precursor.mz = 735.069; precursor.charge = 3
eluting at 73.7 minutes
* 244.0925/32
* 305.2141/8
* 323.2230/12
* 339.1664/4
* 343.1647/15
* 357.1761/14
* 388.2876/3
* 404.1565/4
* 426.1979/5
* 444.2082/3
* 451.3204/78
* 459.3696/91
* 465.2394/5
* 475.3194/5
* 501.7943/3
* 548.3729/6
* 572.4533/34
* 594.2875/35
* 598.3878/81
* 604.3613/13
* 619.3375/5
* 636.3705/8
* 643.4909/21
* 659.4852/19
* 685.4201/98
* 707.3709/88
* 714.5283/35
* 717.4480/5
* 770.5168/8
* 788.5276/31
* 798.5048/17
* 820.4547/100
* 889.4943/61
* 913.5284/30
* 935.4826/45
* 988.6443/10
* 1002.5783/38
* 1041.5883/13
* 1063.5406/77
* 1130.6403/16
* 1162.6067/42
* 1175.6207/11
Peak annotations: y1 +K(tmtpro) 451.3204; y2 +F 598.3878; y3 +S 685.4201; y4 +L 798.5048; y5 +D 913.5284; y6 +Q 1041.5883; b2 +(tmtpro)-C(cam)E 594.2875; b3 +L 707.3709; b4 +L 820.4547; b5 +D 935.4826; b6 +Q 1063.5406; b7 +V 1162.6067; int. DQ 244.0925; int. LDQ 357.1761; int. QDLS 444.2082; cleaved tag 305.2141
Proposed peptide: (tmtpro)-C(cam)ELLDQVQDLSFK(tmtpro)
Chance of being right: 0.99
Next best: n/a
PTMs: a TMTpro tag on the N-terminus, carbamidomethylation on C1 and a TMTpro tag on K13
Calculated monoisotopic mass: 2202.1852 Da
Species: Homo sapiens
Residues the ladder does not order: C1-E2

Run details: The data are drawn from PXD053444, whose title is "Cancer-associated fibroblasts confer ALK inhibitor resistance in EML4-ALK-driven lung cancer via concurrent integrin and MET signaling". Sample from Homo sapiens. Sample conditions: run type: fraction series; extract: whole proteome (no phospho-enrichment); tmt channels: vehicle (DMSO) or ALK inhibitor (AL1), monoculture or coculture with fibroblasts, 4 replicates each; fraction: 16. The peptides come from proteins digested with trypsin. Which instrument? Q Exactive.